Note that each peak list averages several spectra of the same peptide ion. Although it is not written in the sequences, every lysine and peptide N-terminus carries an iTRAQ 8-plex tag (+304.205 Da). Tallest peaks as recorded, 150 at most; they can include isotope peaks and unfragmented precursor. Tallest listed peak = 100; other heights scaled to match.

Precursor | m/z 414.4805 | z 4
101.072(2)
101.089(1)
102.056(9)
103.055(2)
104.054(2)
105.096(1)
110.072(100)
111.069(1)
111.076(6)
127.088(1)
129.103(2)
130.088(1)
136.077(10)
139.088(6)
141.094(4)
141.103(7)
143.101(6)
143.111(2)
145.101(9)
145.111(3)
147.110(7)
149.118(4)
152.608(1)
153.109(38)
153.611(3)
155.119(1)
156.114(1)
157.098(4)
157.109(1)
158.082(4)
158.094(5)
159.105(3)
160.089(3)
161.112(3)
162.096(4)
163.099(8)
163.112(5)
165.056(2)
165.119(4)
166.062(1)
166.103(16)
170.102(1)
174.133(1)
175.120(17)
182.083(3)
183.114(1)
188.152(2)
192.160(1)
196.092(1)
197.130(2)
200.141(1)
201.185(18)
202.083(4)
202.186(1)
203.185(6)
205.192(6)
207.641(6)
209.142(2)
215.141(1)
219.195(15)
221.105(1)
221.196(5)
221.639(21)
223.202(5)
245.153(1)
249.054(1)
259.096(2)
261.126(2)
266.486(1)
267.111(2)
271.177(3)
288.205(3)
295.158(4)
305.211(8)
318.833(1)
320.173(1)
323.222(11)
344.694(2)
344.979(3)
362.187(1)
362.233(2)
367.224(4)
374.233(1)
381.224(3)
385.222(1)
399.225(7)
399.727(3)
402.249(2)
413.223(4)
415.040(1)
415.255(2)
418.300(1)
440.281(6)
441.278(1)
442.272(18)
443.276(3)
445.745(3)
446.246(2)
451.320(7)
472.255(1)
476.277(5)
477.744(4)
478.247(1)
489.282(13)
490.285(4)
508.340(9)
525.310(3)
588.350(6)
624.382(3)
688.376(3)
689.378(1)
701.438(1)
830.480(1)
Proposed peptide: HM[Oxidation]VHELVSNLR
Estimated confidence: 99%
Runners-up: n/a
Chemical formula: C64[13C]7H119N22[15N]O20S
Calculated mass: 1653.8928 Da
Explained intensity: 42%
Cleavages seen: 10 of 10
Protein: Triosephosphate isomerase (tpiA, P0A858)
Protein positions: 17-27
Protein's organism: Escherichia coli
Fragment assignments: 110.072 imm. H; 221.639 b1++; 442.272 b1+; 175.120 y1+; 489.282 y4+; 102.056 imm. E; 305.211 cleaved tag; 111.076 imm. H iso1; 588.350 y5+; 158.094 y1-NH3+; 477.744 b5++; 490.285 y4+ iso1; 295.158 b2++; 525.310 b2-CH4SO+; 688.376 b3+; 624.382 b3-CH4SO+; 288.205 y2+; 443.276 b1+ iso1; 271.177 y2-NH3+; 402.249 y3+; 104.054 imm. M; 344.694 b3++; 701.438 y6+; 472.255 y4-NH3+; 318.833 b5+++; 830.480 y7+; 478.247 b5++ iso1; 157.109 y1-H2O+; 385.222 y3-NH3+; 689.378 b3+ iso1

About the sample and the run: Source organism: Escherichia coli. Which fragmentation method? HCD.